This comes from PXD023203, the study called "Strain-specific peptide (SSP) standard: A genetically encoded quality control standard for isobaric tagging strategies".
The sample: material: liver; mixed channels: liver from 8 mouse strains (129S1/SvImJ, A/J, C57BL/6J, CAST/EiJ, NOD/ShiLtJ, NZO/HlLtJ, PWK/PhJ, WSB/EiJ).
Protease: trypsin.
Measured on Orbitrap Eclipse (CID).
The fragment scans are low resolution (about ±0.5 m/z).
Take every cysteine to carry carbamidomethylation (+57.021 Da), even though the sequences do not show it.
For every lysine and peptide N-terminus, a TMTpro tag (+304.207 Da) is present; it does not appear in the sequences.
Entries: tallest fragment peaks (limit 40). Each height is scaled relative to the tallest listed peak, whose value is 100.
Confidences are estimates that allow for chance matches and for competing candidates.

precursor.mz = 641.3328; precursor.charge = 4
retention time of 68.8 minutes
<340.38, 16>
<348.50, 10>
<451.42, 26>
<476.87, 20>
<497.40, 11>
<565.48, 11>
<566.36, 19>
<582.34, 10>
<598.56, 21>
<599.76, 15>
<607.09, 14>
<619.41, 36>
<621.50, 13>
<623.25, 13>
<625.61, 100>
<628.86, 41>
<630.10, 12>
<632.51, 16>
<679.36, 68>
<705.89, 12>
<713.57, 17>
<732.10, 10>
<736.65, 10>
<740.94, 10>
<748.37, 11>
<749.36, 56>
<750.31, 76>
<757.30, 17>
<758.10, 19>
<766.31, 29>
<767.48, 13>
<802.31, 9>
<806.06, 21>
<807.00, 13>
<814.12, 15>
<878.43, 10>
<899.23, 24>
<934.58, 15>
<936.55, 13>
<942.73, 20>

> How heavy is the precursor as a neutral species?
Neutral mass = 4 × (m/z − 1.00728) = 2561.302 Da.

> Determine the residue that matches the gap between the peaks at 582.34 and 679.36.
It works out to 97.02, which fits proline (P) (residue mass 97.05).

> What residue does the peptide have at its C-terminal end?
K, lysine.

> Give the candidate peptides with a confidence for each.
ENAM[Oxidation]WLSTIHHDQPMK (probable)

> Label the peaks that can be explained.
340.38 is y3²⁺, 451.42 is y1, 582.34 is y2, 619.41 is b3, 628.86 is b13³⁺, 679.36 is y3, 705.89 is y9²⁺, 748.37 is b4-H2O, 749.36 is y10²⁺, 766.31 is b4, 767.48 is b4 13C, 806.06 is y11²⁺, 878.43 is b12²⁺, 899.23 is y12²⁺, 942.73 is b13²⁺

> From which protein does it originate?
UDP-glucuronosyltransferase (Ugt2b36, Q3UEP4), residues 441 to 456.